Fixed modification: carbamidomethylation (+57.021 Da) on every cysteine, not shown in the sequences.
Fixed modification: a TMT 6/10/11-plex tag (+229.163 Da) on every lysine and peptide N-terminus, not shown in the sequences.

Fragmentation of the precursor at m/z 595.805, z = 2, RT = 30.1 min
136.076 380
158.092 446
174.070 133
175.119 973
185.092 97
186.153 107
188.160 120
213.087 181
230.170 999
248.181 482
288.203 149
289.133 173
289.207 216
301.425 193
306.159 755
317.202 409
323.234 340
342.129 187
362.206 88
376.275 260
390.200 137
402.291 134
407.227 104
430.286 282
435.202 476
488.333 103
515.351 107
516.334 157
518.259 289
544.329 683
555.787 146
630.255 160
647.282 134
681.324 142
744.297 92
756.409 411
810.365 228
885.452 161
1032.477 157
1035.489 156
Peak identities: {"158.09": "y1-NH3", "175.12": "y1", "185.09": "internal PD-CO", "213.09": "internal PD", "230.17": "cleaved tag", "289.13": "y2-NH3", "289.21": "a1", "306.16": "y2", "317.20": "b1", "342.13": "internal PDE", "402.29": "a2", "430.29": "b2", "435.20": "y3", "516.33": "a3", "544.33": "b3", "630.26": "y5-NH3", "647.28": "y5", "744.30": "y6-NH3", "756.41": "b5", "885.45": "b6"}
Best candidate: SLNPDEMR
Assignment confidence: secure
Modified residues: only the fixed ones
Formula: C46[13C]4H84N13[15N]O17S
Matched intensity: 65%
From protein: Importin subunit alpha-5 (Kpna1, Q60960)
Neutral mass: 1189.595 Da
Residues whose order the peaks leave open: P4-D5

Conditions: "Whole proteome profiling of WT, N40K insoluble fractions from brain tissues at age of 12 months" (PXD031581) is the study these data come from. The biological material was derived from Mus musculus. Experimental condition: run type: fraction series; material: hippocampus; time: 12 months of age; extract: RIPA-insoluble fraction (8 M urea, 2% SDS); tmt mix: wild type and N40K transgenic; fraction: 30. enzyme=trypsin. Peptides were fragmented with HCD and the spectra were recorded on Q Exactive HF.